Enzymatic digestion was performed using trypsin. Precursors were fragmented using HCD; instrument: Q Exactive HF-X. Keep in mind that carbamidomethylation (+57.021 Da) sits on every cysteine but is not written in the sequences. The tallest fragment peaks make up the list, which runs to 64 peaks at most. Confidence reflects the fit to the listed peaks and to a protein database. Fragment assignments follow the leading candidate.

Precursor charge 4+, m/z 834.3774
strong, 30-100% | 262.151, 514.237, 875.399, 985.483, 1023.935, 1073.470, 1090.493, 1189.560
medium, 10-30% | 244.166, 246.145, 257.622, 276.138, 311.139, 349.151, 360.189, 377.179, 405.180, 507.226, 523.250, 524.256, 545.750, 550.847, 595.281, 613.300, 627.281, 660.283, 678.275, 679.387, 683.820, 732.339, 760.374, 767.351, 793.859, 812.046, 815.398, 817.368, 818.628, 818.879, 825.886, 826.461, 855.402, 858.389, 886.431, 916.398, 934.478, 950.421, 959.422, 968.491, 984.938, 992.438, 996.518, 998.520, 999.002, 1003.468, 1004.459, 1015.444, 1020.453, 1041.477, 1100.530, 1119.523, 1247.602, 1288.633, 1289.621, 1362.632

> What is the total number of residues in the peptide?
Number of residues: 30.

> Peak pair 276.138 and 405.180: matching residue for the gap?
The gap comes to 129.042. The residue that fits is glutamate (E), residue mass 129.043.

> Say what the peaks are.
  262.151 y2 +SR
  377.179 y3 +D
  514.237 y4 +H
  257.622 y4^2
  613.300 y5 +V
  760.374 y6 +F
  875.399 y7 +D
  1003.468 y8 +Q
  1090.493 y9 +S
  545.750 y9^2
  1189.560 y10 +V
  595.281 y10^2
  1288.633 y11 +V
  984.938 y17^2
  1041.477 y18^2 +L
  1119.523 y20^2 +GV
  1020.453 y28^3
  276.138 b2 +M(ox)K
  405.180 b3 +E
  678.275 b6 +ASD
  627.281 b12^2
  683.820 b13^2 +L
  793.859 b15^2 +GY
  858.389 b16^2 +E
  959.422 b18^2 +DS
  1023.935 b19^2 +E
  1073.470 b20^2 +V
  950.421 b18-H2O^2

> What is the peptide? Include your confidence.
  M(ox)KEASDGSM(ox)KGVLGYEDSEVVSQDFVHDSR - 0.99

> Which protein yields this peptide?
Glyceraldehyde 3-phosphate dehydrogenase alternative name: imm downregulated 12 (GAP, D7FMT2), residues 239 to 268.